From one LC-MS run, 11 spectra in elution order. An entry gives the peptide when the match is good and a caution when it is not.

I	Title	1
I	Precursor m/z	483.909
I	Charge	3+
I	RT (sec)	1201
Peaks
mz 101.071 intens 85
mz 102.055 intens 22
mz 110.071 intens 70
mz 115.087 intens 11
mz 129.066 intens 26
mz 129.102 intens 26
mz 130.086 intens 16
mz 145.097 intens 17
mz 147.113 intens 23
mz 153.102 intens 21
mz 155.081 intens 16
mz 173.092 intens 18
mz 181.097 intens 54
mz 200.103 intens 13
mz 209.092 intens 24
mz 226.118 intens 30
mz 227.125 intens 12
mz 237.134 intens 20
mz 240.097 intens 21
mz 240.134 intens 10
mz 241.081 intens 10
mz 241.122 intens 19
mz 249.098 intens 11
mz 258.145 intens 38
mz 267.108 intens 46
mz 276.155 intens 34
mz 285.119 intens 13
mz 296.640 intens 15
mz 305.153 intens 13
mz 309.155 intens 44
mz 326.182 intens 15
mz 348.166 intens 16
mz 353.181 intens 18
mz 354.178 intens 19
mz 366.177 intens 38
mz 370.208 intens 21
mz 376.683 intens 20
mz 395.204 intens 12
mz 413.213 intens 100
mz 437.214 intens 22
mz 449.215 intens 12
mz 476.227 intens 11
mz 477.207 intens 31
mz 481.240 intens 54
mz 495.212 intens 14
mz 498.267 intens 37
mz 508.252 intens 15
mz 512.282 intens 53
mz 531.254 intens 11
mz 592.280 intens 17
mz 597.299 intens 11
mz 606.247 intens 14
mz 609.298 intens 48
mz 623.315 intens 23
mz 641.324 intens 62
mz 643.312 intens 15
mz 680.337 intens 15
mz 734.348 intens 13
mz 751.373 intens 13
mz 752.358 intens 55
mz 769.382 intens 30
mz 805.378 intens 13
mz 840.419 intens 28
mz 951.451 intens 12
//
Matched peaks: none made
Candidate: no peptide assigned

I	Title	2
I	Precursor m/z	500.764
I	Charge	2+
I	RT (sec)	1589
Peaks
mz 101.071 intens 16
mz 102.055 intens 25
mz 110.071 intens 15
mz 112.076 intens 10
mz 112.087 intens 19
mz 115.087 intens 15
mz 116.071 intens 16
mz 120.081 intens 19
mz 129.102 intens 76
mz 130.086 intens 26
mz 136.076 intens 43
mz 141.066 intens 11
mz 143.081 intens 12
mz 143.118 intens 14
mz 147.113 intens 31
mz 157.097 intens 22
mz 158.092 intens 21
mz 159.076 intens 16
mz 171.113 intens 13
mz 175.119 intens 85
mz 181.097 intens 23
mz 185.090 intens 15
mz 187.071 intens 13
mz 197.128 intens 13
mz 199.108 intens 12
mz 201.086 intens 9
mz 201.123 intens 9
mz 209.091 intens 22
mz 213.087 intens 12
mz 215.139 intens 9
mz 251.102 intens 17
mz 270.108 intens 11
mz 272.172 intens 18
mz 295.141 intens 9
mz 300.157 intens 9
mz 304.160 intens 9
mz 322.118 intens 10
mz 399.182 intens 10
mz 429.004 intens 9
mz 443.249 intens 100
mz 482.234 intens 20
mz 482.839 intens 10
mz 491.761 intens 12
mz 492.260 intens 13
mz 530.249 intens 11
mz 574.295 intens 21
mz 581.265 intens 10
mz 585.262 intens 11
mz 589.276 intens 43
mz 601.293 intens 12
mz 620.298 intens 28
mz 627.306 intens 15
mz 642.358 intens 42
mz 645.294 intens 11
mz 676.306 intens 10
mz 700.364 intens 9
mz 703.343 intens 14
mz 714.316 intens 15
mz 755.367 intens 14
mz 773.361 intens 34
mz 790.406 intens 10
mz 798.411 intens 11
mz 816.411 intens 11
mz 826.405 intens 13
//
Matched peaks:
  175.119 y1 +R
  574.295 y5
  703.343 y6 +E
  627.306 b5
  755.367 b6 +Q
  826.405 b7 +A
  158.092 y1-NH3
  798.411 y7-H2O
  491.761 p-H2O^2
  101.071 imm(Q)
  102.055 imm(E)
  112.087 imm(R-NH3)
  492.260 p-H2O^2 isotope
Candidate: [Formyl]-RLEAEQAR (moderate)

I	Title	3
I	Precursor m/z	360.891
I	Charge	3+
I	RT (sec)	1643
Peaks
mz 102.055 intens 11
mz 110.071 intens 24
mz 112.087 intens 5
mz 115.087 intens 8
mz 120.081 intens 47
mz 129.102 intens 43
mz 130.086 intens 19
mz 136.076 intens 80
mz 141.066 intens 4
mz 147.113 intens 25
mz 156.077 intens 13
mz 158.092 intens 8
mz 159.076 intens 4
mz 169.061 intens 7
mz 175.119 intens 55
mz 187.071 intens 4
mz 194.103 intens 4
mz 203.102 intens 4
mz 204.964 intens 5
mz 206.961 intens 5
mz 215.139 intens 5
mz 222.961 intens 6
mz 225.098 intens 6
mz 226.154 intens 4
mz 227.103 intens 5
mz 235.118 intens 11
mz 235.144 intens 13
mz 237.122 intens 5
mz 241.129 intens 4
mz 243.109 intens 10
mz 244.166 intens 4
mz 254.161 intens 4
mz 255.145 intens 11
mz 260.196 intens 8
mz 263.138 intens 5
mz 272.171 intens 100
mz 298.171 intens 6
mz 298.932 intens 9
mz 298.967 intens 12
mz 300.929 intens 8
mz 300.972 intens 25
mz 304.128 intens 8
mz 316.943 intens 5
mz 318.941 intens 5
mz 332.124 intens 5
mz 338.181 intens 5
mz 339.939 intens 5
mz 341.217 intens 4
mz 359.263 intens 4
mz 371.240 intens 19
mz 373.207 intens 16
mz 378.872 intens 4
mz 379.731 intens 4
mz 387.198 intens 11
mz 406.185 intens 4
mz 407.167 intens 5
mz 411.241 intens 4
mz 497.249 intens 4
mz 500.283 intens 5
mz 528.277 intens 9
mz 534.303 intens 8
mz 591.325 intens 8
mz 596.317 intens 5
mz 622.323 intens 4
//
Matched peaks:
  147.113 y1 +K
  260.196 y2 +I
  359.263 y3 +V
  379.731 y6^2 +HYV
  226.154 b2 +PK
  411.241 b7^2
  129.102 y1-H2O
  130.086 y1-NH3
  497.249 int. PHYV
  596.317 int. PHYVV
  110.071 imm(H)
  136.076 imm(Y)
Candidate: PKPHYVVIK (low)

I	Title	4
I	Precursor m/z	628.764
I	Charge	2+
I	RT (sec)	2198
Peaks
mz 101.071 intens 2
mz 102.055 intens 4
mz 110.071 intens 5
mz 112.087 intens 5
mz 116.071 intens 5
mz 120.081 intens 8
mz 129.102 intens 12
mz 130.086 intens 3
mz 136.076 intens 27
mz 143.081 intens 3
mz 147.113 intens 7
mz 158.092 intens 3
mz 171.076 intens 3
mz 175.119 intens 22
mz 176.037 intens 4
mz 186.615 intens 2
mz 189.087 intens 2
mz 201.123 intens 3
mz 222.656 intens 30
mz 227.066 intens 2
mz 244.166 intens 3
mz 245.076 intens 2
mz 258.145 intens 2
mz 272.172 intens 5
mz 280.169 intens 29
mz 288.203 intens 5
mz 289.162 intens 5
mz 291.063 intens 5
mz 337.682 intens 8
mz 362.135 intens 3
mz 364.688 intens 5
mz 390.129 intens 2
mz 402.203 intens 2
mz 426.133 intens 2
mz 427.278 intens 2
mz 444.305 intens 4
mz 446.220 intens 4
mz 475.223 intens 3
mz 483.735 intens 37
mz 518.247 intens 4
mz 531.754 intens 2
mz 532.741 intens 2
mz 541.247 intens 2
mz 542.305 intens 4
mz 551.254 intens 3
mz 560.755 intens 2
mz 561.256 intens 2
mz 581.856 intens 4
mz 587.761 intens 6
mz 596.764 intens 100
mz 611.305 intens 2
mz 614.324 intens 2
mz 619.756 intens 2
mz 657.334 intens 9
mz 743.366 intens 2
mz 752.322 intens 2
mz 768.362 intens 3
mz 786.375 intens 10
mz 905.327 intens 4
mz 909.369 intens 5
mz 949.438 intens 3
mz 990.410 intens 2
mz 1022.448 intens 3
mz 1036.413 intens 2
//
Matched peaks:
  175.119 y1 +R
  288.203 y2 +L
  444.305 y3 +R
  280.169 y4^2 +D
  337.682 y5^2 +D
  402.203 y6^2 +E
  483.735 y7^2 +Y
  541.247 y8^2 +D
  176.037 b1 +[Formyl]-M[Oxidation]
  291.063 b2 +D
  158.092 y1-NH3
  427.278 y3-NH3
  542.305 y4-NH3
  657.334 y5-NH3
  786.375 y6-NH3
  949.438 y7-NH3
  475.223 y7-NH3^2
  227.066 b2-CH4SO
  390.129 b3-CH4SO
  905.327 b7-CH4SO
  426.133 a3
  596.764 p-CH4SO^2
  619.756 p-H2O^2
  245.076 int. ED
  102.055 imm(E)
  112.087 imm(R-NH3)
  136.076 imm(Y)
Candidate: [Formyl]-M[Oxidation]DYEDDRLR (high)

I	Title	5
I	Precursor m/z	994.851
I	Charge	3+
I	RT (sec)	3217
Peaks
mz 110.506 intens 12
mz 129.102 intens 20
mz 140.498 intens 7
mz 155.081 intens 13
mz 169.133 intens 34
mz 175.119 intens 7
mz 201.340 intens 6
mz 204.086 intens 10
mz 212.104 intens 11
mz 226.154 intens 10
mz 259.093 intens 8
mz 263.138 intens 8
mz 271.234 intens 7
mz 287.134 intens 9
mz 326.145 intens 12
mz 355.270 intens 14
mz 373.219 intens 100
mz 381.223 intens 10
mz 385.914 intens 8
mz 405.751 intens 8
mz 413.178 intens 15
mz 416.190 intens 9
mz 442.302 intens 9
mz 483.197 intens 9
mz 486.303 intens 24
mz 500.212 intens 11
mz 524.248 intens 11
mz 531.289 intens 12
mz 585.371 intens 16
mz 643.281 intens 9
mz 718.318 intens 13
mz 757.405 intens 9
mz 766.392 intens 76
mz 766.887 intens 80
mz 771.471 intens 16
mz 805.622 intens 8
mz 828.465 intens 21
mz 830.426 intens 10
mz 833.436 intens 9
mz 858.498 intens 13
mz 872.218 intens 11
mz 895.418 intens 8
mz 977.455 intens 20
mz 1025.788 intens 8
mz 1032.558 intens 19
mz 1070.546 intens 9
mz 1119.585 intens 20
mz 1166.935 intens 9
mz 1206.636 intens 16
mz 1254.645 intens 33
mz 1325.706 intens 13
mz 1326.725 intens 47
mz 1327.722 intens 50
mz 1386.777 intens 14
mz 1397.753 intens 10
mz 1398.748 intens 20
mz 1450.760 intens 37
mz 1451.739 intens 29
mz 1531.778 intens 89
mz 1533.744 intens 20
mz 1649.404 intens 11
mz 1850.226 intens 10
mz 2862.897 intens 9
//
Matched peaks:
  175.119 y1 +R
  373.219 y3 +PT
  486.303 y4 +I
  585.371 y5 +V
  771.471 y7 +SV
  858.498 y8 +S
  1032.558 y10 +SS
  1119.585 y11 +S
  1206.636 y12 +S
  1531.778 y16
  766.392 y16^2
  355.270 b3 +KLI
  442.302 b4 +S
  828.465 b8
  1254.645 b14
  1450.760 b16 +PV
  169.133 b3-H2O^2
  1386.777 b16-CH4SO
  155.081 int. PG
  212.104 int. GGP
  326.145 int. PGGN
  413.178 int. PGGNS
  500.212 int. PGGNSS
  766.887 y16^2 isotope
Candidate: KLISPAM[Oxidation]APGSAGGPVPGGNSSSSSSVVIPTR picked at isotope +1 (high)

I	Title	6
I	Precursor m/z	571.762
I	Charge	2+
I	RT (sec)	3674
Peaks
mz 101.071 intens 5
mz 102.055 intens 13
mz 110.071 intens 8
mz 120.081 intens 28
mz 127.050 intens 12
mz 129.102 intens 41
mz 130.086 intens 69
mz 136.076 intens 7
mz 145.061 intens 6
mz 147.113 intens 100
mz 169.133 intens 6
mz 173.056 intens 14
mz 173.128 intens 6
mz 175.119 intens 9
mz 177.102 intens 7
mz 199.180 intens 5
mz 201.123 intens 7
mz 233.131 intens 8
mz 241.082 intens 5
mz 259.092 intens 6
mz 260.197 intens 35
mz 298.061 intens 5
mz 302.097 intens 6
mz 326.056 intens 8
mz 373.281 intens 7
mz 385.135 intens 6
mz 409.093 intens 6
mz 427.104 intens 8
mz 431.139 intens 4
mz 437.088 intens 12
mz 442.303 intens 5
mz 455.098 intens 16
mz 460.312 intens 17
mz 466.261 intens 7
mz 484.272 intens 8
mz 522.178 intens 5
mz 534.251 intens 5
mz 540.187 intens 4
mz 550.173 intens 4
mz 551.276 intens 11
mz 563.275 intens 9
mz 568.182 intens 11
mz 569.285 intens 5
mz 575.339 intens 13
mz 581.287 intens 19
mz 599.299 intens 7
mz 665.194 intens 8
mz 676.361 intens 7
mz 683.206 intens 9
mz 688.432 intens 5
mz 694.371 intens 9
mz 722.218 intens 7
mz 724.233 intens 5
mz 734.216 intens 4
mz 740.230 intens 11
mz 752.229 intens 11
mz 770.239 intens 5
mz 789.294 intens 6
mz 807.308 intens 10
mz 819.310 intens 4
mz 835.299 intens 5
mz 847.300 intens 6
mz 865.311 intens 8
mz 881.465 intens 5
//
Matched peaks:
  147.113 y1 +K
  260.197 y2 +I
  373.281 y3 +L
  460.312 y4 +S
  575.339 y5 +D
  173.056 b2 +GD
  326.056 b3 +E[Cation:Al]
  455.098 b4 +E
  568.182 b5 +L
  683.206 b6 +D
  770.239 b7 +S
  129.102 y1-H2O
  130.086 y1-NH3
  442.303 y4-H2O
  437.088 b4-H2O
  550.173 b5-H2O
  665.194 b6-H2O
  752.229 b7-H2O
  865.311 b8-H2O
  145.061 a2
  298.061 a3
  427.104 a4
  540.187 a5
  173.128 int. SL-CO
  201.123 int. SL
  102.055 imm(E)
Candidate: GDEELDSLIK and an aluminium ion in place of three protons (+23.958 Da), position not fixed by the fragments (high)

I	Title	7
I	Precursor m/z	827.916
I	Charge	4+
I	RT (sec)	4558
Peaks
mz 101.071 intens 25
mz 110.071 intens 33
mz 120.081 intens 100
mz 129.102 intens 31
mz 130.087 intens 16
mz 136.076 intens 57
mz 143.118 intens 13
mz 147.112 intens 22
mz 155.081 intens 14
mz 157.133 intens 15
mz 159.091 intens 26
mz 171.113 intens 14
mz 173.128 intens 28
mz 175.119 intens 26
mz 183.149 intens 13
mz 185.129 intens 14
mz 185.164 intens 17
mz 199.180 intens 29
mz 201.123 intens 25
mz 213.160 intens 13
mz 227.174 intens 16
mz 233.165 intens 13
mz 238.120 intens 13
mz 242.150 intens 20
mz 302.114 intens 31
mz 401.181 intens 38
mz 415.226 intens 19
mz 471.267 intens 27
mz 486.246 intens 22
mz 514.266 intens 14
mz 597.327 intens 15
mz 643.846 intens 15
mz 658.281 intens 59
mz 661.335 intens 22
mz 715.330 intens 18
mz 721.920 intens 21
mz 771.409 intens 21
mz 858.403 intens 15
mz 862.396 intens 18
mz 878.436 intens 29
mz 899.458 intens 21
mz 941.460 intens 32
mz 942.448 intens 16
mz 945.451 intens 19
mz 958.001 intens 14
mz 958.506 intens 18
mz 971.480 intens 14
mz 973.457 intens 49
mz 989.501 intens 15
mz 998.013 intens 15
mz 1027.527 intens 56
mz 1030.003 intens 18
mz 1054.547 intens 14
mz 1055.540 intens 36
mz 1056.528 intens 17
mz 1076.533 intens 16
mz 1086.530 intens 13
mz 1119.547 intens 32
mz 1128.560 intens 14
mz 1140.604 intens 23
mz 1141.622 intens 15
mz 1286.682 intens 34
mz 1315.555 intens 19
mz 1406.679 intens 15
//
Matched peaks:
  175.119 y1 +R
  661.335 y5
  1119.547 y9
  973.457 y17^2
  1030.003 y18^2 +L
  1086.530 y19^2 +L
  989.501 b9
  1055.540 y9-CH4SO
  941.460 y17-CH4SO^2
  1054.547 y19-CH4SO^2
  858.403 b8-H2O
  971.480 b9-H2O
  101.071 a1
  110.071 imm(H)
  120.081 imm(F)
  136.076 imm(Y)
Candidate: QESYLGPTLFLLGGNSQFVHPSHHPEIM[Oxidation]R picked at isotope +1 (high)

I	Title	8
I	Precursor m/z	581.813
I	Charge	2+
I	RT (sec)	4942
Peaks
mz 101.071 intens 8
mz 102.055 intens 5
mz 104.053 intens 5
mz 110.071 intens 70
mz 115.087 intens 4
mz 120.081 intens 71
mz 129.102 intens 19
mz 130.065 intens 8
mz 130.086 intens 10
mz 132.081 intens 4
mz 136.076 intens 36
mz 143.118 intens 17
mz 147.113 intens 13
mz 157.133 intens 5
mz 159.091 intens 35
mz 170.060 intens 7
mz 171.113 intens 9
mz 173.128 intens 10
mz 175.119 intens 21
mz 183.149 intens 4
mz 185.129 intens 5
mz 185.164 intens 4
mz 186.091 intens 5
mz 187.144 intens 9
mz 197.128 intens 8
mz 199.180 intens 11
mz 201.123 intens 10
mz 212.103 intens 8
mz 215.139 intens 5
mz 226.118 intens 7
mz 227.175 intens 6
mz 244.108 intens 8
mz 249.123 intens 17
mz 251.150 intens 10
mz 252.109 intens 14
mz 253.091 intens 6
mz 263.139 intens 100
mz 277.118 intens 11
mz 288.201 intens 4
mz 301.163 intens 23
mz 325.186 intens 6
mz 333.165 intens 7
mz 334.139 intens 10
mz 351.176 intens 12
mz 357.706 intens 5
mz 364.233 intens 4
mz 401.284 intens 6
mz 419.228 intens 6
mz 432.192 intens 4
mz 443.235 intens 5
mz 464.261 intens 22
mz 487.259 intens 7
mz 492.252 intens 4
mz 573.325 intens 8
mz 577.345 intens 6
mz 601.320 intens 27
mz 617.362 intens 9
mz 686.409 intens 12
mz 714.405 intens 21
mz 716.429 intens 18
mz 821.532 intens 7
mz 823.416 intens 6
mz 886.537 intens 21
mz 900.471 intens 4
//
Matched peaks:
  263.139 y2 +PF
  252.109 b2 +HN
  351.176 b3 +V
  464.261 b4 +L
  601.320 b5 +H
  301.163 b5^2
  714.405 b6 +L
  357.706 b6^2
  900.471 b7 +W
  333.165 b3-H2O
  573.325 a5
  686.409 a6
  251.150 int. LH
  364.233 int. LHL
  110.071 imm(H)
  120.081 imm(F)
  159.091 imm(W)
Candidate: HNVLHLWPF (very high)

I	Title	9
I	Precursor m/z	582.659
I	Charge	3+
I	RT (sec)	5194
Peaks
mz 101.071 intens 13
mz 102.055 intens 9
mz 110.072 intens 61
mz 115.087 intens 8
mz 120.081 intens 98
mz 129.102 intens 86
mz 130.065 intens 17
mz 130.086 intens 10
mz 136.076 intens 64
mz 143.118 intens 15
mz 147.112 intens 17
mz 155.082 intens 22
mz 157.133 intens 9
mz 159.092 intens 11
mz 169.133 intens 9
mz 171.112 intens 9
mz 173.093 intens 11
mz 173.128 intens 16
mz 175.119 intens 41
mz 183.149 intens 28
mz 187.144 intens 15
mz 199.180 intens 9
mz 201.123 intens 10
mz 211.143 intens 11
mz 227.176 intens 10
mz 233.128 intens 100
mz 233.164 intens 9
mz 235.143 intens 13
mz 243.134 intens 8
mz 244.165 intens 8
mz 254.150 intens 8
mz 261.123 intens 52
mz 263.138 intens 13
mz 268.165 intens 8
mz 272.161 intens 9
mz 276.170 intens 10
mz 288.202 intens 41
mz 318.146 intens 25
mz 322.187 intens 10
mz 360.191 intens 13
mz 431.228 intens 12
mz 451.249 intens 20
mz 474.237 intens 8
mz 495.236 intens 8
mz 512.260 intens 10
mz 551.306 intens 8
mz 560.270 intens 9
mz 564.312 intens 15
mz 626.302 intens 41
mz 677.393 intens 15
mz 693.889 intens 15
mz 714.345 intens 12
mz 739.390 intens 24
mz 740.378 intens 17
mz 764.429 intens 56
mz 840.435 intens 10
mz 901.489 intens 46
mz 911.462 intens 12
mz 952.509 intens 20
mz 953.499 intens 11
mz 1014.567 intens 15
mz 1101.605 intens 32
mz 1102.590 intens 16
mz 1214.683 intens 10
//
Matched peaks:
  175.119 y1 +R
  288.202 y2 +L
  564.312 y4 +FE
  677.393 y5 +L
  764.429 y6 +S
  901.489 y7 +H
  451.249 y7^2
  1014.567 y8 +L
  1101.605 y9 +S
  551.306 y9^2
  1214.683 y10 +L
  693.889 y12^2 +AT
  261.123 b2 +PY
  360.191 b3 +V
  431.228 b4 +A
  233.128 a2
  143.118 int. VA-CO
  155.082 int. AT-H2O
  171.112 int. VA
  173.093 int. AT
  173.128 int. LS-CO
  201.123 int. LS
  235.143 int. YV-CO
  243.134 int. EL
  254.150 int. VAT-H2O
  263.138 int. YV
  272.161 int. VAT
  102.055 imm(E)
  110.072 imm(H)
  120.081 imm(F)
  136.076 imm(Y)
Candidate: PYVATLSLHSLFELR (very high)

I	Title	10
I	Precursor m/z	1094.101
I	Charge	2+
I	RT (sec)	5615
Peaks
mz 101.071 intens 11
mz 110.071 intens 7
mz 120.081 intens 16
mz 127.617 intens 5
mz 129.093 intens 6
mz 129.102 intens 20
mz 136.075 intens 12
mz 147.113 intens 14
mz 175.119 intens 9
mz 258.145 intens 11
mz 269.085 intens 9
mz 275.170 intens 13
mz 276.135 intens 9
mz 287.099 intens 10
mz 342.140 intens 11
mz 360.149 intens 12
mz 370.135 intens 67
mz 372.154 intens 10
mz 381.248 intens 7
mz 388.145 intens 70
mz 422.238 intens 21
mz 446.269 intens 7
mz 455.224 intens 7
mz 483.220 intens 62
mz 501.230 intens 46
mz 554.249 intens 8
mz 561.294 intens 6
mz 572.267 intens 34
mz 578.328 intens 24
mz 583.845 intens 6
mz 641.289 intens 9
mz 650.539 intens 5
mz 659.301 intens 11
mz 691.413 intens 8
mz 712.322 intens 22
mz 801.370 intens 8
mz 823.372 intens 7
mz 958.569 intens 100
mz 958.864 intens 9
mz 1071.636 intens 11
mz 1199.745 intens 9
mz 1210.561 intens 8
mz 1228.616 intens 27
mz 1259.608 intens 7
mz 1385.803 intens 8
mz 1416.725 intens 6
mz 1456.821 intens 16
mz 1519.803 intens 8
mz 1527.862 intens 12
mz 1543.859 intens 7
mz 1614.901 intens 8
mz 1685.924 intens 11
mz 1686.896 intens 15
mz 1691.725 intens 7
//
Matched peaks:
  147.113 y1 +K
  958.569 y8
  1071.636 y9 +L
  1686.896 y15
  258.145 b2 +KE
  1228.616 b11
  129.102 y1-H2O
  101.071 imm(Q)
Candidate: KELENLAAMDLELQKIAEK picked at isotope +1 (low)

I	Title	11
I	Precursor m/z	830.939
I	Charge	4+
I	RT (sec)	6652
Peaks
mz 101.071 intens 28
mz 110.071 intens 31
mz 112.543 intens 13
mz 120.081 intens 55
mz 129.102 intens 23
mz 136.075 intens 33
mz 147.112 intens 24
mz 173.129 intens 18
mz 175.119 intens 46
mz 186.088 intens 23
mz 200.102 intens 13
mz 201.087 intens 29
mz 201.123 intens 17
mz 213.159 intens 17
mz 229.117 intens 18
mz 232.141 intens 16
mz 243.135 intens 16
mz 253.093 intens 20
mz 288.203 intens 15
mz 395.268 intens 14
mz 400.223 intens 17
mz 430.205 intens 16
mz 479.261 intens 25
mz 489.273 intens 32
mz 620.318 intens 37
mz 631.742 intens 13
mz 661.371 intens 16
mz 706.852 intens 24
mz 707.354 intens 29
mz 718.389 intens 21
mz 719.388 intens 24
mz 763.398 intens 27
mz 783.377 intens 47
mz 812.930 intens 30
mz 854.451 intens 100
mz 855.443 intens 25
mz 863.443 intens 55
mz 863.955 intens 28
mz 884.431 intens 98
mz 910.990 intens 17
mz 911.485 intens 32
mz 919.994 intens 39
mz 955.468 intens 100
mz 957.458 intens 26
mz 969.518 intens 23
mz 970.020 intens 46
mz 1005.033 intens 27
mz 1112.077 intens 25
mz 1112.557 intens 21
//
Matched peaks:
  175.119 y1 +R
  288.203 y2 +I
  489.273 y4 +NS
  620.318 y5 +M
  783.377 y6 +Y
  884.431 y7 +T
  955.468 y8 +A
  253.093 b2 +HD
  479.261 b4 +LI
  706.852 b12^2
  763.398 b13^2 +L
  812.930 b14^2 +V
  863.443 b15^2 +T
  919.994 b16^2 +L
  969.518 b17^2 +V
  1005.033 b18^2 +A
  854.451 b15-H2O^2
  910.990 b16-H2O^2
  911.485 b16-NH3^2
  173.129 int. VT-CO
  201.087 int. AE
  201.123 int. VT
  213.159 int. LV
  229.117 int. DL
  101.071 imm(Q)
  110.071 imm(H)
  136.075 imm(Y)
  707.354 b12^2 isotope
  970.020 b17^2 isotope
Candidate: HDLINQLQQNHALVTLVAENLATYMNSIR picked at isotope +1 (high)

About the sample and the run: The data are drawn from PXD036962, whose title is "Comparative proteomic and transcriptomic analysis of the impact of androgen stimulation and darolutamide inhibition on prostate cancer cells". Sampled organism(s): Homo sapiens. Proteolytic enzyme: trypsin. How were the spectra acquired? On Q Exactive Plus, using HCD.